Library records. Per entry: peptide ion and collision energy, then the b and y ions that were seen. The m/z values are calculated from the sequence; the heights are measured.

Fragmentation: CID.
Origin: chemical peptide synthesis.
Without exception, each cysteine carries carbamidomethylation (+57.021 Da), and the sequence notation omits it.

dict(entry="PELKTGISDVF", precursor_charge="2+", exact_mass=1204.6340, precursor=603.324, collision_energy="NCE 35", mz_values=[520.7848, 471.2505, 979.5459, 1040.5623, 941.4938, 739.4349, 340.1867, 227.1026, 866.4618, 468.2816, 580.2977, 738.3668, 826.4669, 265.1547, 569.3293, 313.6790, 554.7979, 413.7371, 467.2137, 490.2766, 626.3508, 1108.5885, 370.2211], intensity_values=[100, 41, 16, 16, 14, 12, 8, 7, 6, 5, 5, 5, 5, 4, 4, 3, 3, 2, 2, 2, 2, 2, 1], ion=["b10^2+", "b9^2+", "y9", "b10", "b9", "b7", "b3", "b2", "y8", "b4", "y5", "y7", "b8", "y2", "b5", "b6^2+", "y10^2+", "b8^2+", "y4", "y9^2+", "b6", "y10", "b7^2+"])

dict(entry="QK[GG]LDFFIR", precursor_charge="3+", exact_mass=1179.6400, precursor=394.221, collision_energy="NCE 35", mz_values=[435.2714, 288.2030, 582.3398, 291.6736, 218.1394, 373.6952, 447.2294, 300.1610, 599.3148, 175.1190, 746.3832, 349.1870, 697.3668, 242.6475, 371.2037, 405.7291, 484.2878, 526.7980, 144.6051, 503.7715], intensity_values=[100, 93, 64, 61, 31, 29, 22, 14, 8, 7, 6, 5, 3, 2, 2, 2, 2, 2, 1, 1], ion=["y3", "y2", "y4", "y4^2+", "y3^2+", "b5^2+", "b6^2+", "b4^2+", "b4", "y1", "b5", "y5^2+", "y5", "b3^2+", "b2", "y6^2+", "b3", "y7^2+", "y2^2+", "b7^2+"])

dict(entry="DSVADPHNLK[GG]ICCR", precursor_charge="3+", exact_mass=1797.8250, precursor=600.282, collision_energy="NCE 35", mz_values=[749.3561, 656.3241, 798.8903, 713.8375, 608.2643, 302.1347, 488.1987, 495.1802, 373.1718, 203.0663, 425.7047, 482.2468, 539.2682, 585.2515, 652.8333, 722.3104, 812.8640, 850.4022, 949.4374], intensity_values=[100, 56, 18, 15, 10, 5, 5, 5, 3, 2, 2, 2, 2, 2, 2, 2, 1, 1, 1], ion=["y11^2+", "y9^2+", "y12^2+", "y10^2+", "y4", "b3", "b5", "y3", "b4", "b2", "y5^2+", "y6^2+", "y7^2+", "b6", "b11^2+", "b7", "b13^2+", "y5", "b9"])

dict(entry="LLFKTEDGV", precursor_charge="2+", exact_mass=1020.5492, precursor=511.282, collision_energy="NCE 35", mz_values=[795.3883, 452.7424, 227.1754, 502.3388, 648.3199, 904.4775, 374.2438, 398.1978, 732.4291, 847.4560, 454.7398, 908.4724, 290.1347, 175.1077, 520.2249], intensity_values=[100, 39, 31, 26, 11, 5, 4, 4, 4, 4, 3, 3, 2, 1, 1], ion=["y7", "b8^2+", "b2", "b4", "y6", "b8", "b3", "y7^2+", "b6", "b7", "y8^2+", "y8", "y3", "y2", "y5"])

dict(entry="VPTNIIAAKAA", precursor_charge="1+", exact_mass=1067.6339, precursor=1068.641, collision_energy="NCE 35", mz_values=[979.5935, 908.5564, 780.4614, 709.4243, 638.3872, 525.3031, 872.5200, 412.2191, 431.2613, 544.3453, 771.4723, 969.5728], intensity_values=[100, 60, 33, 14, 13, 8, 3, 2, 2, 2, 2, 2], ion=["b10", "b9", "b8", "b7", "b6", "b5", "y9", "b4", "y5", "y6", "y8", "y10"])

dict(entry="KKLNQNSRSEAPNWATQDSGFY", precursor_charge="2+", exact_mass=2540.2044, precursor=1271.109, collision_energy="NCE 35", mz_values=[1035.0116, 1256.6705, 1185.6334, 1180.5725, 1207.0620, 977.4981, 1078.5276, 969.5588, 813.4577, 1107.0383, 817.3363, 862.9450, 1074.4528, 1056.5908, 716.2886, 726.4257, 827.4265, 888.3734, 913.4688, 1086.4725, 612.3828, 734.3868, 1143.0145], intensity_values=[100, 35, 34, 33, 23, 19, 11, 9, 7, 7, 6, 6, 5, 4, 3, 3, 3, 3, 3, 3, 1, 1, 1], ion=["b18^2+", "b11", "b10", "b21^2+", "y21^2+", "b17^2+", "b19^2+", "b8", "b7", "b20^2+", "y7", "b15^2+", "y9", "b9", "y6", "b6", "b14^2+", "y8", "b16^2+", "y19^2+", "b5", "b13^2+", "y20^2+"])

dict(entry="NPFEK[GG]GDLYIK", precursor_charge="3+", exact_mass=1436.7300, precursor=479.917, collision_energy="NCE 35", mz_values=[662.3508, 423.2602, 613.8244, 708.3926, 536.3442, 451.7038, 651.3712, 365.6796, 540.2902, 260.1969, 212.1030, 508.2458, 147.1128, 268.6758, 488.2140, 646.3195, 326.1892, 359.1714, 589.7775, 354.7000, 394.1903, 730.3519], intensity_values=[100, 48, 35, 32, 24, 16, 15, 14, 12, 9, 6, 6, 5, 5, 5, 5, 4, 4, 4, 3, 3, 1], ion=["y10^2+", "y3", "y9^2+", "y6", "y4", "b7^2+", "y5", "b5^2+", "y8^2+", "y2", "b2", "b8^2+", "y1", "y4^2+", "b4", "b10^2+", "y5^2+", "b3", "b9^2+", "y6^2+", "b6^2+", "b5"])

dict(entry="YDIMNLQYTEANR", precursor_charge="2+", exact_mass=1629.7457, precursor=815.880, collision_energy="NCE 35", mz_values=[881.4112, 753.3526, 1108.5382, 590.2892, 994.4952, 750.3491, 1239.5786, 489.2416, 878.4077, 620.2930, 676.8350, 360.1990, 1041.4709, 392.1816, 637.2650, 1142.5187, 1271.5613, 1342.5984, 523.2221, 1456.6414, 289.1619, 734.3484, 279.0975, 1352.6627], intensity_values=[100, 90, 64, 50, 43, 34, 34, 30, 25, 24, 23, 17, 17, 16, 15, 12, 10, 7, 6, 6, 5, 5, 4, 3], ion=["y7", "y6", "y9", "y5", "y8", "b6", "y10", "y4", "b7", "y10^2+", "y11^2+", "y3", "b8", "b3", "b5", "b9", "b10", "b11", "b4", "b12", "y2", "y12^2+", "b2", "y11"])

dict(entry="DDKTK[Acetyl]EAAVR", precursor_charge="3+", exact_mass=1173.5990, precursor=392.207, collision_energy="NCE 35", mz_values=[416.2616, 472.7798, 380.1796, 545.3042, 345.2245, 315.6583, 274.1874, 231.0612, 630.3093, 208.6344, 451.2167, 530.2933, 175.1190, 759.3519, 358.2085, 408.7323, 273.1557, 460.2038, 359.1561, 173.1159, 500.7509], intensity_values=[100, 83, 81, 59, 58, 39, 26, 21, 17, 10, 10, 10, 9, 9, 8, 8, 7, 5, 4, 2, 2], ion=["y4", "y8^2+", "b6^2+", "y5", "y3", "b5^2+", "y2", "b2", "b5", "y4^2+", "b8^2+", "y9^2+", "y1", "b6", "y6^2+", "y7^2+", "y5^2+", "b4", "b3", "y3^2+", "b9^2+"])

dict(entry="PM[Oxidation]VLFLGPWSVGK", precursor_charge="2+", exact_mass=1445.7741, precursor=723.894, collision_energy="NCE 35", mz_values=[990.5407, 843.4723, 1202.6932, 730.3882, 1103.6248, 344.1638, 673.3668, 604.3163, 245.0954, 457.2479, 774.4219, 576.3140, 675.3679, 1057.5540, 871.4746, 390.2347, 717.4004, 601.8502, 1243.6544, 1144.5859, 552.3160, 1300.6759, 303.2027, 422.2398, 495.7740, 337.1870, 1349.7286, 204.1343], intensity_values=[100, 84, 63, 62, 61, 51, 46, 44, 34, 34, 28, 26, 20, 16, 14, 13, 13, 12, 10, 9, 8, 7, 6, 5, 5, 4, 4, 2], ion=["y9", "y8", "y11", "y7", "y10", "b3", "y6", "b5", "b2", "b4", "b7", "y5", "y12^2+", "b9", "b8", "y4", "b6", "y11^2+", "b11", "b10", "y10^2+", "b12", "y3", "y8^2+", "y9^2+", "y6^2+", "y12", "y2"])

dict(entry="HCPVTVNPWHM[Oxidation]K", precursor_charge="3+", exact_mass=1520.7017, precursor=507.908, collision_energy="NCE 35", mz_values=[714.3392, 612.8134, 595.2657, 357.6732, 298.0968, 692.8287, 694.3341, 414.6947, 828.3821, 808.3770, 494.2180, 431.2071, 464.2289, 614.7877, 294.1482, 617.2864, 395.1496, 688.3054, 927.4506, 347.6707, 404.6922, 453.2185, 564.2869, 1028.4982, 546.2582, 147.1128, 247.6126, 309.1469], intensity_values=[100, 78, 67, 63, 49, 48, 44, 35, 35, 32, 23, 20, 19, 19, 11, 10, 6, 6, 6, 4, 4, 4, 4, 4, 3, 1, 1, 1], ion=["y5", "y10^2+", "b5", "y5^2+", "b2", "y11^2+", "b6", "y6^2+", "y6", "b7", "b4", "y3", "y7^2+", "b10^2+", "y2", "y4", "b3", "b11^2+", "y7", "b6^2+", "b7^2+", "b8^2+", "y9^2+", "y8", "b9^2+", "y1", "b4^2+", "y4^2+"])

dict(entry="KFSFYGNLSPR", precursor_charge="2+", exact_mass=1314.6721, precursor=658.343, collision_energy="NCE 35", mz_values=[1040.5160, 1187.5844, 643.3522, 806.4155, 953.4839, 359.2037, 276.1707, 586.3307, 957.4828, 1044.5149, 472.2878, 272.1717, 510.2711, 673.3344, 594.2958, 363.2027, 730.3559, 844.3988, 1141.5676], intensity_values=[100, 70, 59, 48, 26, 15, 13, 9, 9, 9, 8, 7, 7, 7, 5, 3, 3, 2, 2], ion=["y9", "y10", "y6", "y7", "y8", "y3", "b2", "y5", "b8", "b9", "y4", "y2", "b4", "b5", "y10^2+", "b3", "b6", "b7", "b10"])

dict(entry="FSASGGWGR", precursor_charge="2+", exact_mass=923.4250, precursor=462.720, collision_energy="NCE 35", mz_values=[690.3318, 619.2947, 532.2626, 235.1077, 475.2412, 393.1768, 777.3638, 345.6695, 418.2197, 232.1404, 450.1983, 306.1448, 693.2991, 175.1190, 389.1855, 507.2198], intensity_values=[100, 64, 55, 37, 23, 17, 14, 9, 9, 8, 6, 4, 3, 2, 2, 2], ion=["y7", "y6", "y5", "b2", "y4", "b4", "y8", "y7^2+", "y3", "y2", "b5", "b3", "b7", "y1", "y8^2+", "b6"])

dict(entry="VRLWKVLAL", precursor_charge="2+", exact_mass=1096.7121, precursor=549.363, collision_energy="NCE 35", mz_values=[483.8160, 448.2975, 782.5035, 555.3401, 683.4351, 895.5876, 316.2231, 203.1390, 391.7554, 256.1768, 369.2609, 966.6248, 342.2212, 499.8291, 543.3865, 842.5499, 415.2915, 729.4658], intensity_values=[100, 68, 50, 40, 38, 31, 15, 14, 14, 11, 11, 11, 5, 5, 5, 5, 4, 2], ion=["b8^2+", "b7^2+", "b6", "b4", "b5", "b7", "y3", "y2", "b6^2+", "b2", "b3", "b8", "b5^2+", "y8^2+", "y5", "y7", "y4", "y6"])